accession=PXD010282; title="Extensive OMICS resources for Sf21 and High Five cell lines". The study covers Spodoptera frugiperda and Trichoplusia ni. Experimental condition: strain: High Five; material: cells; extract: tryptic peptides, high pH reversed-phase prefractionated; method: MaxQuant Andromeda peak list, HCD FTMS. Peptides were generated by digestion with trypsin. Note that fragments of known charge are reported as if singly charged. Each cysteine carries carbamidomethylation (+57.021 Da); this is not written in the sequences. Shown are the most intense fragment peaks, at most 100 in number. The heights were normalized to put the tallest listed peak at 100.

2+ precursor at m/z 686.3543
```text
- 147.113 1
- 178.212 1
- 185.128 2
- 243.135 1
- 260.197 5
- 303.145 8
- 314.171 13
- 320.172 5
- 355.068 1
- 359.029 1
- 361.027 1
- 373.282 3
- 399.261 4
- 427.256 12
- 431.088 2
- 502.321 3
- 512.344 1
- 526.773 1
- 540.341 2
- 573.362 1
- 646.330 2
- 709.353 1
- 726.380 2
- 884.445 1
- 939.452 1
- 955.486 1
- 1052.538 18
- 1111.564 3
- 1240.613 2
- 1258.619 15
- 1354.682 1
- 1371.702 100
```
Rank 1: YRPAASPPRDEL
Assignment confidence: very high, 99%
PTMs: none
Chemical formula: C60H94N18O19
Explained intensity: 67%
Precursor neutral mass: 1370.694 Da
Peak identities:
1371.702,precursor
1052.538,y10
303.145,b2-17
320.172,b2
1111.564,b10
646.330,b6
726.380,y6
1240.613,b11
955.486,y9
526.773,y10^2
884.445,y8
243.135,y2-18
709.353,y6-17